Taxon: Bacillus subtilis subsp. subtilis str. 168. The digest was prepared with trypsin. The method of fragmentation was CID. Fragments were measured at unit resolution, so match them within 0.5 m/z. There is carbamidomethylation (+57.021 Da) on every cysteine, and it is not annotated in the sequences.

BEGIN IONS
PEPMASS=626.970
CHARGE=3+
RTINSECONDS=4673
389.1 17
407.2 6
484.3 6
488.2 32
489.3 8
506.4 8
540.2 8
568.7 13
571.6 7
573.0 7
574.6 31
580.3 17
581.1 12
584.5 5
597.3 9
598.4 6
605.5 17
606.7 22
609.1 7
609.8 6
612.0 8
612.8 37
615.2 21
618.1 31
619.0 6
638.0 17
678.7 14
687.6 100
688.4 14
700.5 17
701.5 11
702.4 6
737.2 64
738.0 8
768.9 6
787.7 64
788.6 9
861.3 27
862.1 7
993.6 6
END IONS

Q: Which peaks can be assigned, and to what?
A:
m/z 687.6: y11(2+)
m/z 787.7: y13(2+)
m/z 737.2: y12(2+)
m/z 574.6: y14(3+)
m/z 861.3: y14(2+)
m/z 638.0: y10(2+)
m/z 389.1: b3-H2O
m/z 580.3: y9(2+) or y5-NH3
m/z 605.5: b5
m/z 678.7: y11-H2O(2+)
m/z 597.3: y5
m/z 506.4: b4
m/z 407.2: b3
m/z 484.3: y4

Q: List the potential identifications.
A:
1. [Carbamyl]-DFTVVDQRDYIAEHK	highly likely, 85%

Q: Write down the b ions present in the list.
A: b3, b4 and b5.